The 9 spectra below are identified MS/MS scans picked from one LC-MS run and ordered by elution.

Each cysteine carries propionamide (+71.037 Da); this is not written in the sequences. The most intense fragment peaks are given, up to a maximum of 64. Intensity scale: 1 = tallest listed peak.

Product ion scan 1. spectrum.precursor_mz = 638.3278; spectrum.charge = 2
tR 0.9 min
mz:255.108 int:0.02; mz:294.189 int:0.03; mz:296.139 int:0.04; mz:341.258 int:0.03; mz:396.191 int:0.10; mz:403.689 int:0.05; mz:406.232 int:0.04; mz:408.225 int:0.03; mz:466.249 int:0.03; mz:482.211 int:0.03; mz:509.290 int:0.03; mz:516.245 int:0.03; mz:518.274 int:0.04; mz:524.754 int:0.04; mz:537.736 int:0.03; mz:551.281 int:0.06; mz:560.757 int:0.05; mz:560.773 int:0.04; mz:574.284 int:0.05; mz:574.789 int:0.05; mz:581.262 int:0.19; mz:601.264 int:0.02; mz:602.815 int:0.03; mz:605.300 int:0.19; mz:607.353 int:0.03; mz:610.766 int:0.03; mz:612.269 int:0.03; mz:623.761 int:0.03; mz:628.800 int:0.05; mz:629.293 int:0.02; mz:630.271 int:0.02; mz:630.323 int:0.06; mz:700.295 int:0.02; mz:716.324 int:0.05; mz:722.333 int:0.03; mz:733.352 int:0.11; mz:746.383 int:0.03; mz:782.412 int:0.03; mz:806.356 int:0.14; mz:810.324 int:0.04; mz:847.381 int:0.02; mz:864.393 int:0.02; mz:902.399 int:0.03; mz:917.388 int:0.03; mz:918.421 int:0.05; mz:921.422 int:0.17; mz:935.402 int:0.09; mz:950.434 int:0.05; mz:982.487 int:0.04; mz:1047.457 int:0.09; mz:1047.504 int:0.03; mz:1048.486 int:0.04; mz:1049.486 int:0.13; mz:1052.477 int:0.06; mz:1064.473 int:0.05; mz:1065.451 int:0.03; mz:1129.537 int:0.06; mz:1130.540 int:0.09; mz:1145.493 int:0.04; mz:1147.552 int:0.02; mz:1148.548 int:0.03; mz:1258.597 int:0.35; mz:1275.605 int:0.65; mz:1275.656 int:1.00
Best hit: KVIEHCSNFK
Est. probability: 0.90
Modifications: only the fixed ones
Elemental formula: C56H90N16O16S
Share of listed intensity explained: 35%
Bond coverage: 8 of 9
Source protein: Protein zer-1 homolog (ZER1, Q7Z7L7)
Assignments: {"408.225": "y3", "806.356": "y6", "403.689": "y6++", "935.402": "y7", "1048.486": "y8", "524.754": "y8++", "1147.552": "y9", "574.284": "y9++", "341.258": "b3", "607.353": "b5", "982.487": "b8", "1129.537": "b9", "917.388": "y7-H2O", "1130.540": "y9-NH3", "1275.656": "parent", "574.789": "y9++ iso1", "1148.548": "y9 iso1"}

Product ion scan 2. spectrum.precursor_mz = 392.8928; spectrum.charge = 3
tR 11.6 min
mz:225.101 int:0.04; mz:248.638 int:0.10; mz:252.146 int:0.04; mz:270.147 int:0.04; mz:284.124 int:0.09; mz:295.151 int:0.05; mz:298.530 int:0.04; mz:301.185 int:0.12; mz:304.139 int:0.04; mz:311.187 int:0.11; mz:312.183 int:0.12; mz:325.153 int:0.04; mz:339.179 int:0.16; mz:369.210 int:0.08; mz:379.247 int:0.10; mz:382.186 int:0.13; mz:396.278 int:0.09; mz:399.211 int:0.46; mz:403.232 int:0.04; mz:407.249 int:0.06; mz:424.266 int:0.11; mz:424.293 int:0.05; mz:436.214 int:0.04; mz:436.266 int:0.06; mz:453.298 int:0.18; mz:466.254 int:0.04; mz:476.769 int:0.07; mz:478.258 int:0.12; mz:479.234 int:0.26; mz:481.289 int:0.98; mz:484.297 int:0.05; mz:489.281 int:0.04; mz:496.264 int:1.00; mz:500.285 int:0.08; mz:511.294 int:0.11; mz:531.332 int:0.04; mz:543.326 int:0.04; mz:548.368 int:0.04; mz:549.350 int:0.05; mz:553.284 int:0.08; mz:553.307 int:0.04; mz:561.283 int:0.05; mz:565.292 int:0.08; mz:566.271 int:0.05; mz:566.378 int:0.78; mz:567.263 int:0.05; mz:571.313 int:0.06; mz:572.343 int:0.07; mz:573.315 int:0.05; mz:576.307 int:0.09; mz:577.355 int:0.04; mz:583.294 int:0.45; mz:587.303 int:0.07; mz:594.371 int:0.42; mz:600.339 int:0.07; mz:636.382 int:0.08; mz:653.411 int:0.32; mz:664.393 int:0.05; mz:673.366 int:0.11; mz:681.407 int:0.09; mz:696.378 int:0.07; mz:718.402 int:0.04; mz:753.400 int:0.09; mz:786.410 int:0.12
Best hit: RPGIGLSPSHR
Est. probability: 0.99
Modifications: none
Elemental formula: C50H85N19O14
Share of listed intensity explained: 67%
Bond coverage: 7 of 10
Source protein: Auxilin (DNAJC6, O75061)
Assignments: {"312.183": "y2", "399.211": "y3", "496.264": "y4", "248.638": "y4++", "583.294": "y5", "696.378": "y6", "753.400": "y7", "311.187": "b3", "424.266": "b4", "481.289": "b5", "594.371": "b6", "681.407": "b7", "295.151": "y2-NH3", "382.186": "y3-NH3", "478.258": "y4-H2O", "479.234": "y4-NH3", "565.292": "y5-H2O", "566.271": "y5-NH3", "577.355": "b6-NH3", "566.378": "a6", "653.411": "a7"}

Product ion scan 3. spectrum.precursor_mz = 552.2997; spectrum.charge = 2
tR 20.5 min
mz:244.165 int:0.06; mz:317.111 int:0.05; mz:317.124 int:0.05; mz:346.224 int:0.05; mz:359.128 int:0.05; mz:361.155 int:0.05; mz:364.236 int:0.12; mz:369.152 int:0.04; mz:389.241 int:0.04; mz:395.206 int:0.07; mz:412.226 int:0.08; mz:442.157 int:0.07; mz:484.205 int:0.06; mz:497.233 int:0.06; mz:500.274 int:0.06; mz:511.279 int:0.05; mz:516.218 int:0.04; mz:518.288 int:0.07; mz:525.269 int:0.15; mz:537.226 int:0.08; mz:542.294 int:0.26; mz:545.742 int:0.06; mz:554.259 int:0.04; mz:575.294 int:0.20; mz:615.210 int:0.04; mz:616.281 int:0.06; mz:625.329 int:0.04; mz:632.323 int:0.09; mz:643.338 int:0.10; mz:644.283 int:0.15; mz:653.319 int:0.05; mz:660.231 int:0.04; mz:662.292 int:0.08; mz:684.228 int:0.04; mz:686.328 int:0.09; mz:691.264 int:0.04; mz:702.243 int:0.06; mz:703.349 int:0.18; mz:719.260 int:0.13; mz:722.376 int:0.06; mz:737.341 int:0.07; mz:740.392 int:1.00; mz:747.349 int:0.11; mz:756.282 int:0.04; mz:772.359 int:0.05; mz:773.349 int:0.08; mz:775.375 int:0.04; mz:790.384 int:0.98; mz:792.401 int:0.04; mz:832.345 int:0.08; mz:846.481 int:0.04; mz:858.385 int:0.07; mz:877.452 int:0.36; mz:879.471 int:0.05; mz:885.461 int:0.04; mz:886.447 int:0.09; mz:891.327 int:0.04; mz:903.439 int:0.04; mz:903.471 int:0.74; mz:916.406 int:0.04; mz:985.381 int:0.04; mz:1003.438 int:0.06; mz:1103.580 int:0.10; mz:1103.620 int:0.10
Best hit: SLISQYQHK
Est. probability: 0.99
Modifications: none
Elemental formula: C49H78N14O15
Share of listed intensity explained: 38%
Bond coverage: 5 of 8
Source protein: Dedicator of cytokinesis protein 3 (DOCK3, Q8IZD9)
Assignments: {"412.226": "y3", "575.294": "y4", "703.349": "y5", "790.384": "y6", "903.471": "y7", "395.206": "y3-NH3", "686.328": "y5-NH3", "772.359": "y6-H2O", "773.349": "y6-NH3", "885.461": "y7-H2O", "886.447": "y7-NH3", "500.274": "y8-NH3++", "511.279": "b5-H2O", "1103.580": "parent"}

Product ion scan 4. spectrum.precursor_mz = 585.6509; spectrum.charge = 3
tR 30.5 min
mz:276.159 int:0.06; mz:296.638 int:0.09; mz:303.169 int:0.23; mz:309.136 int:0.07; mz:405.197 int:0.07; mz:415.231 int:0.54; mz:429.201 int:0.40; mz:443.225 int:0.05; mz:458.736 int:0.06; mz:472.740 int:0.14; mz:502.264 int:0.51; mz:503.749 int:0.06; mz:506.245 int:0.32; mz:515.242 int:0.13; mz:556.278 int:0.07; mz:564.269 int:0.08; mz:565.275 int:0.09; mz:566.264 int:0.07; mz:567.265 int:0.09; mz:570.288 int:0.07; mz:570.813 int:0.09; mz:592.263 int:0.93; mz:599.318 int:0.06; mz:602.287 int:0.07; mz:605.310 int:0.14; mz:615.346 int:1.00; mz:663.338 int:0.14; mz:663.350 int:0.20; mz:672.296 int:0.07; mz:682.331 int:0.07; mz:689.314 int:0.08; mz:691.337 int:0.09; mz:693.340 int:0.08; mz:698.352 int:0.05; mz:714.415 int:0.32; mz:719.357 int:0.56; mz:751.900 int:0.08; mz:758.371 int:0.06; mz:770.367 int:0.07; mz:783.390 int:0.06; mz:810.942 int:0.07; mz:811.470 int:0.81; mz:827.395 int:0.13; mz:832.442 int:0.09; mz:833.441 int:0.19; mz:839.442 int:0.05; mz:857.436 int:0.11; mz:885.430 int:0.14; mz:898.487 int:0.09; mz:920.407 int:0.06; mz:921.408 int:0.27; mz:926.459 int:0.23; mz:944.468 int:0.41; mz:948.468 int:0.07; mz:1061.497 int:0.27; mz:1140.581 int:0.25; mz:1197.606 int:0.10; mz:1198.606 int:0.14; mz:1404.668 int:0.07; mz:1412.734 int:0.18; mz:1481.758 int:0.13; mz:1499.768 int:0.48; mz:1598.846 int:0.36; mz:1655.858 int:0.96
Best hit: VGVSSKPDSSPVLSPGNK
Est. probability: 0.99
Modifications: none
Elemental formula: C75H127N21O27
Share of listed intensity explained: 54%
Bond coverage: 12 of 17
Source protein: Misshapen-like kinase 1 (MINK1, Q8N4C8)
Assignments: {"415.231": "y4", "502.264": "y5", "615.346": "y6", "714.415": "y7", "811.470": "y8", "898.487": "y9", "1197.606": "y12", "599.318": "y12++", "663.350": "y13++", "1412.734": "y14", "1499.768": "y15", "1598.846": "y16", "1655.858": "y17", "857.436": "b9", "944.468": "b10", "472.740": "b10++", "1140.581": "b12", "698.352": "y14-NH3++", "1481.758": "y15-H2O", "839.442": "b9-H2O", "926.459": "b10-H2O", "1198.606": "y12 iso1"}

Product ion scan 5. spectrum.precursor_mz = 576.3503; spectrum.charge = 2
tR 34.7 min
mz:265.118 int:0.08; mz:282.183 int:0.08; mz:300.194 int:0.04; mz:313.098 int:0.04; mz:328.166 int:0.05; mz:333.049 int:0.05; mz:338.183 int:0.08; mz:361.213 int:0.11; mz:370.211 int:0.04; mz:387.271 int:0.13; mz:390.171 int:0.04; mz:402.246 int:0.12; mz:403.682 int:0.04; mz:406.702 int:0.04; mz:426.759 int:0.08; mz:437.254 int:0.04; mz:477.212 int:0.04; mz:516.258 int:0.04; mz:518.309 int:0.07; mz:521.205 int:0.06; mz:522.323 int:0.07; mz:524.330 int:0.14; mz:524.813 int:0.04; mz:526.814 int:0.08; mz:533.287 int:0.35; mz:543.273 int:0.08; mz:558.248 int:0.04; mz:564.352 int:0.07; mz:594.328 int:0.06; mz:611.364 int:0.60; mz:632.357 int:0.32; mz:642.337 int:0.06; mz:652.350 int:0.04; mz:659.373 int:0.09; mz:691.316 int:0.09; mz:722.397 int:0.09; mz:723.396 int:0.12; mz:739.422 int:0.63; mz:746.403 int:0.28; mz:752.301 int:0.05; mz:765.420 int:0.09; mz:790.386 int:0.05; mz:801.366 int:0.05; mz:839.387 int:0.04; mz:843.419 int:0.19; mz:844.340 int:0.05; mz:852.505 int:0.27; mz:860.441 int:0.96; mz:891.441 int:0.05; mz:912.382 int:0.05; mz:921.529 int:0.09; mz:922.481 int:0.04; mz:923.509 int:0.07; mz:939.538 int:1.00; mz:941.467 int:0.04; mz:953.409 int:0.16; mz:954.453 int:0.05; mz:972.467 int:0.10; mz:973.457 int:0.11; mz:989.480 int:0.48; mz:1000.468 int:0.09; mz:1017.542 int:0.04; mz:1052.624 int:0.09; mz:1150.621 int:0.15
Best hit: VLSIQSHVIR
Est. probability: 0.99
Modifications: none
Elemental formula: C51H90N16O14
Share of listed intensity explained: 41%
Bond coverage: 7 of 9
Source protein: Pyridoxal kinase (PDXK, O00764)
Assignments: {"387.271": "y3", "524.330": "y4", "611.364": "y5", "739.422": "y6", "370.211": "y6++", "852.505": "y7", "426.759": "y7++", "939.538": "y8", "1052.624": "y9", "526.814": "y9++", "300.194": "b3", "765.420": "b7", "722.397": "y6-NH3", "361.213": "y6-H2O++", "921.529": "y8-H2O", "282.183": "b3-H2O", "437.254": "int. SHVI"}

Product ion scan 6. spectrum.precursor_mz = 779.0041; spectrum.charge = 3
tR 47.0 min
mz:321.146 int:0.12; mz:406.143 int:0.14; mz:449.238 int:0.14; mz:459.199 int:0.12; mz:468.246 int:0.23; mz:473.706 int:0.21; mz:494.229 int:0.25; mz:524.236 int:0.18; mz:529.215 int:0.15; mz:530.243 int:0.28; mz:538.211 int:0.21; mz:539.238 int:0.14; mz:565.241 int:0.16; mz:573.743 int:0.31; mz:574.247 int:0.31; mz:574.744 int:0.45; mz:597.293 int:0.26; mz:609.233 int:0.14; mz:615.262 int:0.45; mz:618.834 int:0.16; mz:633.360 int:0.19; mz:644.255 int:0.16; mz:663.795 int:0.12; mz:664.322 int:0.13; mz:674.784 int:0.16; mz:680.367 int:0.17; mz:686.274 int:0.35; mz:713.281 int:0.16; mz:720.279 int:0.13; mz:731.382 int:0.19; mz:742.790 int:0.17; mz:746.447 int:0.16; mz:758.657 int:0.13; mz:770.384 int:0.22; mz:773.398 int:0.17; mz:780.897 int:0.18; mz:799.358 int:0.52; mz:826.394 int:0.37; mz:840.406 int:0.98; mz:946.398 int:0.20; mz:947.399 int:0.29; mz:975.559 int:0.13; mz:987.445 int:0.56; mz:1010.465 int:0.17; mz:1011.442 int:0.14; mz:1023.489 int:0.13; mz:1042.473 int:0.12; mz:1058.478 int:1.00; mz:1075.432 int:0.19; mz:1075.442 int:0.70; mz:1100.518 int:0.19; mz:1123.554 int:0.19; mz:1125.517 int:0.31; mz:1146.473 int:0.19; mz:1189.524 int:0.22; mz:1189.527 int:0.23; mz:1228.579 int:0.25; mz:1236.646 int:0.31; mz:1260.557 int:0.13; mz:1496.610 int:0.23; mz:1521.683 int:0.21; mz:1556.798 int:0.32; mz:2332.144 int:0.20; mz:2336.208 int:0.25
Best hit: ASSHSTDLM[Oxidation]EAMAM[Oxidation]GSVEASYK
Est. probability: 0.90
Modifications: oxidation on M9 and oxidation on M14
Elemental formula: C94H151N25O38S3
Share of listed intensity explained: 40%
Bond coverage: 10 of 21
Source protein: Isoform M1 of Pyruvate kinase PKM (PKM, P14618-2)
Assignments: {"468.246": "y4", "597.293": "y5", "840.406": "y8", "987.445": "y9", "494.229": "y9++", "1058.478": "y10", "1189.524": "y11", "1260.557": "y12", "686.274": "b7", "799.358": "b8", "946.398": "b9", "473.706": "b9++", "1075.432": "b10", "1146.473": "b11", "573.743": "b11++", "674.784": "b13++", "1011.442": "b10-CH4SO", "529.215": "b10-H2O++", "574.247": "b11++ iso1"}

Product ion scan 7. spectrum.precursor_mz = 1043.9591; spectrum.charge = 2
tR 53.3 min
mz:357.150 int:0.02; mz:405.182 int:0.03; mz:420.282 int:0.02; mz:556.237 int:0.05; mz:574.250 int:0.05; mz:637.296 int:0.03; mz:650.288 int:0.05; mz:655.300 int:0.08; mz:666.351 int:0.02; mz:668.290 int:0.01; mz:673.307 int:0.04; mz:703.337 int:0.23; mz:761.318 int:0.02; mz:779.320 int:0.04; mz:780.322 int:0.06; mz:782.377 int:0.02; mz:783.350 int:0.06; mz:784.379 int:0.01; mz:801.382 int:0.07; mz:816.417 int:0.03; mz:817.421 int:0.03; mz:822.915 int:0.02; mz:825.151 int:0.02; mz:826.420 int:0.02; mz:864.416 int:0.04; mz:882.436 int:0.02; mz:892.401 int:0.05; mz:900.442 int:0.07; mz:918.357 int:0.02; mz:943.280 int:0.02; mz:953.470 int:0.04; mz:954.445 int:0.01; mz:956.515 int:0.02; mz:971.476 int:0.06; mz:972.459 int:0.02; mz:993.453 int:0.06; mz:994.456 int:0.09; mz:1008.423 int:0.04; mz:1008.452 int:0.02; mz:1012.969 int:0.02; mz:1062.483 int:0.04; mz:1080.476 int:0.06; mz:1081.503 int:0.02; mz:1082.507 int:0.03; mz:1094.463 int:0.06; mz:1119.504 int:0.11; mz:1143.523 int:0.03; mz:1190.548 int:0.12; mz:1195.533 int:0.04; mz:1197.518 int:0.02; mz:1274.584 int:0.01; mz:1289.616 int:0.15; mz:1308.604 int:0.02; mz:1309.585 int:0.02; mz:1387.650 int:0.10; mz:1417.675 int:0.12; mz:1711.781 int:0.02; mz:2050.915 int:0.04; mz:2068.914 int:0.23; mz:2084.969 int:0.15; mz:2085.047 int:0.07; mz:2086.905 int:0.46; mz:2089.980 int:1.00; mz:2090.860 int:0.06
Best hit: SASEFQELDSPDDTM[Oxidation]GTIK
Est. probability: 0.90
Modifications: oxidation on M15
Elemental formula: C86H135N21O37S
Share of listed intensity explained: 21%
Bond coverage: 7 of 18
Source protein: Mitogen-activated protein kinase kinase kinase kinase 2 (MAP4K2, Q12851)
Assignments: {"666.351": "y6", "993.453": "y9", "1080.476": "y10", "1195.533": "y11", "1308.604": "y12", "783.350": "y14++", "650.288": "b6", "779.320": "b7", "892.401": "b8", "1094.463": "b10", "1062.483": "y10-H2O", "761.318": "b7-H2O", "2086.905": "parent"}

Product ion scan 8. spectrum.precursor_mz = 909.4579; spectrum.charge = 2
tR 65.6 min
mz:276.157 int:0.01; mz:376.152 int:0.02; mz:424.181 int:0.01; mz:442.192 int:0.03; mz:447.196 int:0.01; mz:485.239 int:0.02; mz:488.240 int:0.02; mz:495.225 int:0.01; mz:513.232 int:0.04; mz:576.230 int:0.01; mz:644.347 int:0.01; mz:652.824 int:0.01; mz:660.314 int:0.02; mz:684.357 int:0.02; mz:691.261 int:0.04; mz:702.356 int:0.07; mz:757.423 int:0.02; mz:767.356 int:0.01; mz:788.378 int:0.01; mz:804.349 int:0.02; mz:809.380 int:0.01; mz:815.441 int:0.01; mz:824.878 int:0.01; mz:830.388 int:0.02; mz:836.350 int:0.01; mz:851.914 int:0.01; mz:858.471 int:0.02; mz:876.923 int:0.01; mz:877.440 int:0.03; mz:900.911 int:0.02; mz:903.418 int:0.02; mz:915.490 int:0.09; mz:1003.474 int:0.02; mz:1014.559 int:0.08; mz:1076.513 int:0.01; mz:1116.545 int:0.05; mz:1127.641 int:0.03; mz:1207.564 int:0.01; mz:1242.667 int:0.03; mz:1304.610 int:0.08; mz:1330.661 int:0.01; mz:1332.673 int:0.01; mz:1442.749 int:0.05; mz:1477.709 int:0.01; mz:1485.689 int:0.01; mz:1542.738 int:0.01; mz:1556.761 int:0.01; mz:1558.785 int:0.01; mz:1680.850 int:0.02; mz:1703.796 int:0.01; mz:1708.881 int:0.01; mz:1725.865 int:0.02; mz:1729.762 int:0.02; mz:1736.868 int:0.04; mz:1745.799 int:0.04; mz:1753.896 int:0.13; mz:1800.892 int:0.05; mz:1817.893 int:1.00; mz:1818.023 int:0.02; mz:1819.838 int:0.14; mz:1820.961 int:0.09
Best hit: HFLDFQGSAIPQAMQK
Est. probability: 0.90
Modifications: none
Elemental formula: C82H124N22O23S
Share of listed intensity explained: 44%
Bond coverage: 5 of 15
Source protein: Prostaglandin reductase 3 (PTGR3, Q8N4Q0)
Assignments: {"702.356": "y6", "815.441": "y7", "1680.850": "y15", "660.314": "b5", "788.378": "b6", "1003.474": "b9", "1116.545": "b10", "1817.893": "parent"}

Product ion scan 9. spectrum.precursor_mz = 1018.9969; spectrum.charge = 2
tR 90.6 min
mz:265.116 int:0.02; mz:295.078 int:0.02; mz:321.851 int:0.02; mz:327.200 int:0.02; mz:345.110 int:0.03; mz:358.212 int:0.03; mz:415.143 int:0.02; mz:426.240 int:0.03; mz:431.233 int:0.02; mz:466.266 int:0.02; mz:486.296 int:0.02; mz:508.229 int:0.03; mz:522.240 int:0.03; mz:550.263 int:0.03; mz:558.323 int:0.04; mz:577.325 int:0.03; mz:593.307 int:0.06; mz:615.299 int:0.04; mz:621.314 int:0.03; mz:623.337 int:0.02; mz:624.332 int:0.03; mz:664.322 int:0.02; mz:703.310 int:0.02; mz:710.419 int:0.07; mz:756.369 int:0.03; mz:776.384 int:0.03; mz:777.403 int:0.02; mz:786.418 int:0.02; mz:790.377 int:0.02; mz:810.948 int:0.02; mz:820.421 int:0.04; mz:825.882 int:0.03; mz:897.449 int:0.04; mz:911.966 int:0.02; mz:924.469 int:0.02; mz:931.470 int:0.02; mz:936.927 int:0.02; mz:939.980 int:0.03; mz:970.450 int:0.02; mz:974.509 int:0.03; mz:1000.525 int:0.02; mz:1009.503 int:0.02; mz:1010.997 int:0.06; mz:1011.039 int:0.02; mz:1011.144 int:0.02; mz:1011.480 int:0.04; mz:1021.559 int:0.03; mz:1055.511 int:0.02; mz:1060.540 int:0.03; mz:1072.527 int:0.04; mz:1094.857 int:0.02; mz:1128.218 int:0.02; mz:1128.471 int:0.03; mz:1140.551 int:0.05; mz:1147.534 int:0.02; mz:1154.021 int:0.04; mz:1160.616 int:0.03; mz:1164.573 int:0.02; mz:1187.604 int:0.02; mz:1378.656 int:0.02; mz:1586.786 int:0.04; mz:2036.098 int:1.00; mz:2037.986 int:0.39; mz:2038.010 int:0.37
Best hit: VM[Oxidation]GFGLYLMDGNVSNIYK
Est. probability: 0.90
Modifications: oxidation on M2
Elemental formula: C92H141N21O27S2
Share of listed intensity explained: 9%
Bond coverage: 6 of 17
Source protein: Cytoplasmic FMR1-interacting protein 2 (CYFIP2, Q96F07)
Assignments: {"624.332": "y5", "1009.503": "y9", "1140.551": "y10", "1586.786": "y14", "508.229": "b5", "621.314": "b6", "897.449": "b8", "820.421": "y7-NH3", "756.369": "y13-H2O++"}

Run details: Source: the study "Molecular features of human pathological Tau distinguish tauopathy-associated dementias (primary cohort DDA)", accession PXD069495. The sample is from Homo sapiens. Recorded for this sample: material: cerebral cortex; clinical group: chronic traumatic encephalopathy; extract: sarkosyl-insoluble fraction. Digestion protease: trypsin. Data acquired on timsTOF Pro.